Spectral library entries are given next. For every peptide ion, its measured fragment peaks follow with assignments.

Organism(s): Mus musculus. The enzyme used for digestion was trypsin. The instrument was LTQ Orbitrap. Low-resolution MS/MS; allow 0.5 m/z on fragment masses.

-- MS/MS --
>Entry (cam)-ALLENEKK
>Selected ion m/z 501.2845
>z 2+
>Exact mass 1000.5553
# peak_mz, Height (%), Annotation
883.65, 1, 
874.54, 3, y(7) 13C
873.42, 7, y(7)
856.51, 1, 
855.50, 2, 
761.49, 29, y(6) 13C
760.44, 100, y(6)
743.60, 5, 
742.40, 6, y(6)-H2O
728.44, 5, b(6) 13C
727.52, 19, b(6)
726.90, 3, 
711.43, 1, b(6)-NH3 13C
710.43, 3, b(6)-NH3
709.65, 2, 
648.49, 6, y(5) 13C
647.39, 22, y(5)
630.40, 3, 
629.35, 5, y(5)-H2O
615.26, 1, 
614.45, 2, 
613.67, 1, 
598.37, 1, 
519.36, 2, y(4) 13C
518.36, 8, y(4)
493.06, 8, 
492.15, 10, parent-H2O++
491.24, 2, 
489.74, 1, 
488.49, 1, 
486.32, 3, 
485.25, 2, 
484.40, 5, 
483.43, 5, 
482.50, 1, 
480.28, 1, 
479.05, 18, 
477.61, 1, 
471.59, 1, 
469.65, 2, 
466.31, 1, 
458.63, 2, 
442.49, 2, 
437.97, 2, 
437.34, 6, y(7)++
404.41, 1, 
386.98, 1, 
381.01, 2, 
373.21, 1, 
372.04, 1, 
355.32, 3, b(3)
354.68, 1, 
317.40, 1, 
276.30, 1, 
275.28, 13, y(2)
257.28, 2, y(2)-H2O
243.08, 1, 
242.10, 17, b(2)
215.19, 3, 
214.11, 31, a(2)
169.07, 1, 
147.07, 2, 
Confidence in the match: fairly high